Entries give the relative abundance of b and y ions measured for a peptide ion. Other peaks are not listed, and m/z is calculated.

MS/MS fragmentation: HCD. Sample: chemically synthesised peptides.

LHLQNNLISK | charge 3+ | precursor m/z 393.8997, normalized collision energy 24
m=147.113 i=25.5 y1+
m=174.118 i=1.6 y3++
m=230.660 i=3.5 y4++
m=234.145 i=100.0 y2+
m=246.650 i=2.6 b4++
m=251.150 i=29.3 b2+
m=287.682 i=0.5 y5++
m=303.672 i=3.4 b5++
m=344.703 i=0.2 y6++
m=347.229 i=94.9 y3+
m=360.693 i=20.0 b6++
m=364.234 i=20.3 b3+
m=417.235 i=3.9 b7++
m=460.313 i=24.9 y4+
m=465.274 i=0.3 y8++
m=492.293 i=18.4 b4+
m=533.804 i=0.2 y9++
m=574.356 i=5.8 y5+
m=606.336 i=17.9 b5+
m=688.399 i=2.8 y6+
m=720.379 i=35.0 b6+
m=833.463 i=3.1 b7+
m=929.541 i=0.3 y8+

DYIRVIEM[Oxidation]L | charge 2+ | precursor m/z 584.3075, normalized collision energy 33
m=132.102 i=10.1 y1+
m=274.645 i=1.2 b4++
m=279.098 i=15.4 b2+
m=279.137 i=21.2 y2+
m=324.179 i=2.4 b5++
m=380.721 i=1.5 b6++
m=392.182 i=1.3 b3+
m=408.180 i=4.5 y3+
m=445.243 i=3.0 b7++
m=548.283 i=21.4 b4+
m=647.351 i=26.3 b5+
m=760.435 i=43.5 b6+
m=776.433 i=10.4 y6+
m=889.478 i=100.0 b7+
m=1036.513 i=23.5 b8+

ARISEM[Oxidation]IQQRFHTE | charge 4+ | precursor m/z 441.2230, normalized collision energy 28
m=148.060 i=26.1 y1+
m=214.634 i=5.3 b4++
m=228.146 i=33.2 b2+
m=249.108 i=32.0 y2+
m=279.156 i=5.7 b5++
m=341.230 i=31.9 b3+
m=352.673 i=13.7 b6++
m=386.167 i=6.0 y3+
m=402.529 i=4.5 y9+++
m=409.201 i=18.4 y6++
m=428.262 i=51.9 b4+
m=473.230 i=55.3 y7++
m=529.773 i=100.0 y8++
m=557.304 i=78.3 b5+
m=564.283 i=4.6 y13+++
m=603.290 i=45.3 y9++
m=667.812 i=6.8 y10++
m=689.337 i=4.8 y5+
m=704.340 i=19.5 b6+
m=711.328 i=3.6 y11++
m=817.395 i=8.4 y6+
m=945.454 i=8.6 y7+

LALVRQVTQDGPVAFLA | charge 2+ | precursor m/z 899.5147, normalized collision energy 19
m=185.128 i=0.6 b2+
m=203.139 i=7.6 y2+
m=298.213 i=1.7 b3+
m=350.207 i=9.3 y3+
m=397.281 i=1.4 b4+
m=421.245 i=8.5 y4+
m=553.382 i=3.5 b5+
m=562.825 i=0.4 b10++
m=591.336 i=4.7 b11++
m=617.366 i=5.1 y6+
m=639.862 i=6.7 b12++
m=674.387 i=6.2 y7+
m=681.441 i=1.6 b6+
m=689.396 i=44.1 b13++
m=701.378 i=0.6 y13++
m=724.915 i=100.0 b14++
m=750.912 i=1.0 y14++
m=780.509 i=16.2 b7+
m=798.449 i=68.4 b15++
m=807.454 i=1.1 y15++
m=842.973 i=0.2 y16++
m=854.991 i=26.7 b16++
m=881.557 i=7.3 b8+
m=917.473 i=3.3 y9+
m=1009.615 i=10.2 b9+
m=1018.520 i=5.7 y10+
m=1117.589 i=0.5 y11+
m=1124.642 i=9.0 b10+
m=1181.664 i=8.3 b11+
m=1245.647 i=0.7 y12+
m=1377.785 i=14.3 b13+
m=1401.749 i=1.2 y13+
m=1448.822 i=11.1 b14+
m=1500.817 i=0.3 y14+
m=1595.890 i=2.5 b15+

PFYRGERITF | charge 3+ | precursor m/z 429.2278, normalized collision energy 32
m=166.086 i=5.0 y1+
m=245.128 i=1.0 b2+
m=267.134 i=4.2 y2+
m=282.650 i=0.2 b4++
m=375.682 i=0.3 b6++
m=439.746 i=2.4 y7++
m=453.733 i=1.6 b7++
m=521.277 i=57.6 y8++
m=536.319 i=1.4 y4+
m=560.799 i=0.3 b9++
m=564.293 i=0.2 b4+
m=594.812 i=100.0 y9++
m=665.362 i=0.6 y5+
m=722.383 i=6.0 y6+
m=750.357 i=0.2 b6+
m=878.484 i=1.3 y7+
m=906.458 i=1.0 b7+

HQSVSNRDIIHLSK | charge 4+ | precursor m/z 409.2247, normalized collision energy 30
m=147.113 i=70.5 y1+
m=234.145 i=54.8 y2+
m=242.648 i=28.6 y4++
m=266.125 i=34.2 b2+
m=347.229 i=52.3 y3+
m=353.157 i=11.0 b3+
m=462.718 i=100.0 b8++
m=484.288 i=30.3 y4+
m=519.260 i=83.8 b9++
m=575.802 i=38.5 b10++
m=591.833 i=53.3 y10++
m=644.331 i=17.6 b11++

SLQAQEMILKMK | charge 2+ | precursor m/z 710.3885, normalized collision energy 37
m=147.113 i=42.5 y1+
m=201.123 i=92.6 b2+
m=278.153 i=100.0 y2+
m=329.182 i=56.5 b3+
m=400.219 i=25.3 b4+
m=406.248 i=91.6 y3+
m=519.332 i=91.7 y4+
m=546.301 i=5.0 y9++
m=610.331 i=3.9 y10++
m=632.416 i=40.5 y5+
m=657.320 i=9.0 b6+
m=763.457 i=40.1 y6+
m=788.361 i=5.1 b7+
m=892.499 i=44.0 y7+
m=901.445 i=2.0 b8+
m=1020.558 i=26.4 y8+
m=1091.595 i=64.0 y9+
m=1219.654 i=13.7 y10+

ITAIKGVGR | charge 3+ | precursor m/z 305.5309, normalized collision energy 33
m=175.119 i=16.4 y1+
m=215.139 i=1.8 b2+
m=232.140 i=7.8 y2+
m=258.666 i=13.0 y5++
m=286.176 i=0.3 b3+
m=315.208 i=3.4 y6++
m=331.209 i=6.7 y3+
m=350.727 i=2.9 y7++
m=388.230 i=100.0 y4+
m=401.251 i=2.0 y8++
m=516.325 i=80.2 y5+
m=629.409 i=20.3 y6+
m=700.446 i=2.8 y7+

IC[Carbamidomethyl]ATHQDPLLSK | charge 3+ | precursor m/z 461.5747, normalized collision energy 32
m=147.113 i=32.8 y1+
m=234.145 i=89.3 y2+
m=274.122 i=15.8 b2+
m=279.186 i=3.9 y5++
m=292.136 i=5.3 b5++
m=345.159 i=1.8 b3+
m=347.229 i=37.1 y3+
m=356.166 i=1.2 b6++
m=413.679 i=7.5 b7++
m=446.207 i=0.8 b4+
m=460.313 i=5.5 y4+
m=469.259 i=47.0 y8++
m=518.748 i=2.0 b9++
m=519.783 i=19.8 y9++
m=555.301 i=29.3 y10++
m=557.366 i=100.0 y5+
m=618.806 i=0.9 b11++
m=635.316 i=70.3 y11++
m=672.393 i=17.3 y6+
m=711.324 i=0.9 b6+
m=800.451 i=19.2 y7+
m=826.351 i=7.6 b7+
m=923.404 i=32.0 b8+
m=937.510 i=12.9 y8+
m=1036.488 i=18.7 b9+
m=1038.558 i=7.7 y9+

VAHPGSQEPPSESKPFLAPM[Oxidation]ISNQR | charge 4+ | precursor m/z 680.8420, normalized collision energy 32
m=171.113 i=1.3 b2+
m=175.119 i=3.1 y1+
m=303.178 i=1.9 y2+
m=308.172 i=25.9 b3+
m=309.172 i=4.6 y5++
m=339.172 i=3.0 b7++
m=382.690 i=1.3 y6++
m=403.693 i=5.6 b8++
m=405.224 i=0.9 b4+
m=417.220 i=5.6 y3+
m=431.216 i=100.0 y7++
m=452.220 i=5.6 b9++
m=462.246 i=3.3 b5+
m=466.735 i=5.7 y8++
m=500.746 i=0.8 b10++
m=504.252 i=28.8 y4+
m=544.262 i=0.6 b11++
m=549.278 i=4.6 b6+
m=606.645 i=1.6 y16+++
m=608.783 i=0.4 b12++
m=617.337 i=35.7 y5+
m=638.996 i=19.4 y17+++
m=652.299 i=1.3 b13++
m=677.337 i=15.7 b7+
m=709.385 i=1.6 y12++
m=716.347 i=0.8 b14++
m=752.901 i=1.8 y13++
m=764.372 i=12.0 y6+
m=805.065 i=0.5 y22+++
m=806.379 i=61.2 b8+
m=817.422 i=1.6 y14++
m=838.407 i=1.6 b16++
m=860.938 i=4.1 y15++
m=861.425 i=34.5 y7+
m=874.431 i=0.9 y24+++
m=894.949 i=1.5 b17++
m=903.432 i=2.7 b9+
m=909.464 i=13.5 y16++
m=930.468 i=5.6 b18++
m=932.462 i=6.5 y8+
m=957.991 i=11.2 y17++
m=1000.485 i=0.6 b10+
m=1022.512 i=0.5 y18++
m=1045.546 i=2.3 y9+
m=1052.512 i=1.3 b20++
m=1087.517 i=1.2 b11+
m=1192.614 i=0.8 y10+
m=1216.559 i=2.7 b12+
m=1289.667 i=8.7 y11+
m=1303.591 i=1.9 b13+
m=1431.686 i=1.2 b14+